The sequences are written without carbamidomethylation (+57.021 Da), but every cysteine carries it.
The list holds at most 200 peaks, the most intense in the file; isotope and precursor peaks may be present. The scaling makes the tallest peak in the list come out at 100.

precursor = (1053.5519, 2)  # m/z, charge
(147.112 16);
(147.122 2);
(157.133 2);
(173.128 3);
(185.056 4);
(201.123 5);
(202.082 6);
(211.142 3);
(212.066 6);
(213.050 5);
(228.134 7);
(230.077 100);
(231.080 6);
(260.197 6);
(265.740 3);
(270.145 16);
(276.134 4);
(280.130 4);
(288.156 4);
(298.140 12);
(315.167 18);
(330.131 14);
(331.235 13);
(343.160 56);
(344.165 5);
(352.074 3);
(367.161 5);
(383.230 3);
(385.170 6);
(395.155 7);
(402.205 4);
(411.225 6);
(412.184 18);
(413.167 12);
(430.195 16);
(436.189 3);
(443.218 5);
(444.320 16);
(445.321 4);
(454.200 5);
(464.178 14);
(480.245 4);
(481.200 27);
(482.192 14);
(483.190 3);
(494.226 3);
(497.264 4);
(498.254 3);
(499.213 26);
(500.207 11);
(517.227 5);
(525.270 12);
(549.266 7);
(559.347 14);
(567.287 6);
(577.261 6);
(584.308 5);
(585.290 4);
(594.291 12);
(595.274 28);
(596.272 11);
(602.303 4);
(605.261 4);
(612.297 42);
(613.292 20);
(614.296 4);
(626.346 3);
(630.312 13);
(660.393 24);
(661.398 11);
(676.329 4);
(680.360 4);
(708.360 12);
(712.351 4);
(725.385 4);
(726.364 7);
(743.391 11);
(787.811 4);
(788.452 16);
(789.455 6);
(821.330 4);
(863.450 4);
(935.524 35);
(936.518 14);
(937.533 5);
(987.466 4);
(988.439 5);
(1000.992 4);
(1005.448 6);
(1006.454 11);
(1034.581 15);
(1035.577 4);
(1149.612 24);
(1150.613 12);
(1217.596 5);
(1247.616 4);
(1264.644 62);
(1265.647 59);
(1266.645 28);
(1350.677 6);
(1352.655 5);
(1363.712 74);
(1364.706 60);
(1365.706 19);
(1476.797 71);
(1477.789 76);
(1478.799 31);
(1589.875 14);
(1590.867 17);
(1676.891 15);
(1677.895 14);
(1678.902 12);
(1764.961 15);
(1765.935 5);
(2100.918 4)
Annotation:
147.11 → y1 +K
260.20 → y2 +I
331.24 → y3 +A
444.32 → y4 +L
559.35 → y5 +D
660.39 → y6 +T
788.45 → y7 +Q
935.52 → y8 +F
1034.58 → y9 +V
1149.61 → y10 +D
1264.64 → y11 +D
1363.71 → y12 +V
1476.80 → y13 +L
1589.88 → y14 +I
1676.89 → y15 +S
230.08 → b2 +DN
343.16 → b3 +L
430.20 → b4 +S
517.23 → b5 +S
630.31 → b6 +I
743.39 → b7 +L
1247.62 → y11-NH3
212.07 → b2-H2O
213.05 → b2-NH3
412.18 → b4-H2O
413.17 → b4-NH3
499.21 → b5-H2O
612.30 → b6-H2O
613.29 → b6-NH3
725.39 → b7-H2O
726.36 → b7-NH3
202.08 → a2
315.17 → a3
173.13 → int. LS-CO
201.12 → int. LS
228.13 → int. NL
270.15 → int. LSS-H2O
276.13 → int. FQ
288.16 → int. LSS
330.13 → int. VDD
231.08 → b2 iso1
344.17 → b3 iso1
445.32 → y4 iso1
614.30 → b6-NH3 iso1
661.40 → y6 iso1
789.46 → y7 iso1
1035.58 → y9 iso1
1150.61 → y10 iso1
1265.65 → y11 iso1
1266.65 → y11 iso2
1364.71 → y12 iso1
1365.71 → y12 iso2
1477.79 → y13 iso1
1478.80 → y13 iso2
1590.87 → y14 iso1
1677.90 → y15 iso1
1678.90 → y15 iso2
Rank 1: DNLSSILVDDVFQTDLAIK
Confidence in the match: 0.99
Modifications: none
Molecular formula: C93H152N22O33
Precursor mass error: +0.0 ppm
Explained intensity: 76%
Bond coverage: 17 of 18
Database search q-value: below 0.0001
Protein: TonB-dependent receptor (Bd1572, Q6MMQ4)
Location: 105-123
Protein's organism: Bdellovibrio bacteriovorus
Order taken from the database: D1-N2

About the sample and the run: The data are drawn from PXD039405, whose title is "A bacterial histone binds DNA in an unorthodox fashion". Sample conditions: organism: Bdellovibrio bacteriovorus; material: cells; extract: whole cell extract; method: Q Exactive, HCD, 120 min gradient. Proteins were cut into peptides with trypsin. The peptide ions were fragmented by HCD.